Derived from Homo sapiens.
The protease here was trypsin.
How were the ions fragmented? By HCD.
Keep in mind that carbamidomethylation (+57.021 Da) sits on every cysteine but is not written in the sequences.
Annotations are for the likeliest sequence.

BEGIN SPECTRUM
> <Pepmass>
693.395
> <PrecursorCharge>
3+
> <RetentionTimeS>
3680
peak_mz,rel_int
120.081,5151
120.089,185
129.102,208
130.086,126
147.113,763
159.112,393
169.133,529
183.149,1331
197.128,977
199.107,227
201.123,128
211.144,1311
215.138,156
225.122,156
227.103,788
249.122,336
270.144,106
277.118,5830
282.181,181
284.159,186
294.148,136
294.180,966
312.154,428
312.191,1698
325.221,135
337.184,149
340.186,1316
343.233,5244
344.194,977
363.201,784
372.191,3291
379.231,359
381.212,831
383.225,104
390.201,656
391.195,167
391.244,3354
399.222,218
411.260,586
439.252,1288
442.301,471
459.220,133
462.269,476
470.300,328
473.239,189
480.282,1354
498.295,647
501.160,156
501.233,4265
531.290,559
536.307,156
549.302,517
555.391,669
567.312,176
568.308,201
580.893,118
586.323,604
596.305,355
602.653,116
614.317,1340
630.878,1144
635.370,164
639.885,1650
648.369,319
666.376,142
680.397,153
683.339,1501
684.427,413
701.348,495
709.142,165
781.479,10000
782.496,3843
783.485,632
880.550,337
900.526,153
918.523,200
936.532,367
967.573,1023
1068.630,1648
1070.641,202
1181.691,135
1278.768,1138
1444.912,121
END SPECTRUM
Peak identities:
y7+: 781.479
int FE: 277.118
y3+: 343.233
Imm-F: 120.081
b4+: 501.233
y7++: 391.244
b3+: 372.191
int PLT: 312.191
y12++: 639.885
y10+: 1068.630
b6-H2O+: 683.339
b5+: 614.317
int PL-CO: 183.149
int PEL: 340.186
int PL: 211.144
int VPEL: 439.252
y12-H2O++: 630.878
y12+: 1278.768
y9+: 967.573
a2+: 197.128
a3+: 344.194
int PLT-H2O: 294.180
int PE: 227.103
y1+: 147.113
int LFE: 390.201
int PLTSV: 498.295
a5+: 586.323
int VPLT: 411.260
b6+: 701.348
y4+: 442.301
y6+: 684.427
b5-H2O+: 596.305
y8+: 880.550
int FE-CO: 249.122
int PE-CO: 199.107
int PLTS: 399.222
y1-H2O+: 129.102
y17-H2O++: 918.523
a4+: 473.239
int SVP: 284.159
int PELVPV: 635.370
int LT: 215.138
b2+: 225.122
int PELVP: 536.307
y3-H2O+: 325.221
int IS: 201.123
y1-NH3+: 130.086
Sequences that fit: {"(pyro)-QLFEISVPLTSVPELVPVK": 0.99}
Modified residues: cyclisation to pyroglutamate on the N-terminus; Elemental formula: C99H160N20O28; Cleavages seen: 14 of 18; Organism: Homo sapiens; Stretches of unproven order: Q1-L2, P8-L9, E14-L15, P17-V18